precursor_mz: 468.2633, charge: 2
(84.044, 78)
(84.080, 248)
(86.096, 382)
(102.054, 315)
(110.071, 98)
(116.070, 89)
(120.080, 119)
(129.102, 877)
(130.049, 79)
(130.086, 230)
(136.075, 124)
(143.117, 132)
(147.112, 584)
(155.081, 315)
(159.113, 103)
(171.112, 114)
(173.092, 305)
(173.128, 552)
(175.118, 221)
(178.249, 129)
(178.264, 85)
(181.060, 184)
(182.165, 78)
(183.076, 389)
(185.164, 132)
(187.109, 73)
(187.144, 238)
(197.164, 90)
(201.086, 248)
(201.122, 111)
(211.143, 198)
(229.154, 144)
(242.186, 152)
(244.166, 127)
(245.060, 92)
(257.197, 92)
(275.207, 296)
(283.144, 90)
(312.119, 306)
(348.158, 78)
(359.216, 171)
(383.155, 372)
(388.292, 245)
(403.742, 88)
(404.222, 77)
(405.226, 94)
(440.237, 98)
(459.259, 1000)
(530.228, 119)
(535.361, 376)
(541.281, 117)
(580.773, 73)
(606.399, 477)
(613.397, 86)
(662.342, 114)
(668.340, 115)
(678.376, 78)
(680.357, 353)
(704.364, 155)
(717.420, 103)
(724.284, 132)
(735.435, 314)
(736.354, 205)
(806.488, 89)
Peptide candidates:
- EAEAFLKK | 99%
Mods: none
Formula: C43H70N10O13
Theoretical neutral mass: 934.5124 Da
Precursor error: -0.4 ppm
Explained intensity: 60%
Bonds covered: 7 of 7
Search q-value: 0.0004
Measured neutral mass: 934.512 Da
Order not fixed by the main ion series: none
Fragment matches:
- 459.259: p-H2O²⁺
- 129.102: y1-H2O
- 147.112: y1
- 606.399: y5
- 183.076: b2-H2O
- 86.096: imm L/I
- 535.361: y4
- 383.155: b4-H2O
- 102.054: a1
- 735.435: y6
- 312.119: b3-H2O
- 173.092: a2
- 275.207: y2
- 201.086: b2
- 84.080: imm K-NH3
- 388.292: y3
- 130.086: y1-NH3
- 359.216: y6-H2O²⁺
- 242.186: internal-LK
- 120.080: imm F
- 530.228: b5-H2O
- 717.420: y6-H2O
- 257.197: y2-H2O
- 806.488: y7
- 403.742: y7²⁺
- 348.158: internal-EAF
- 84.044: imm E-H2O

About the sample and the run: Digestion protease: trypsin. Fragmentation: HCD.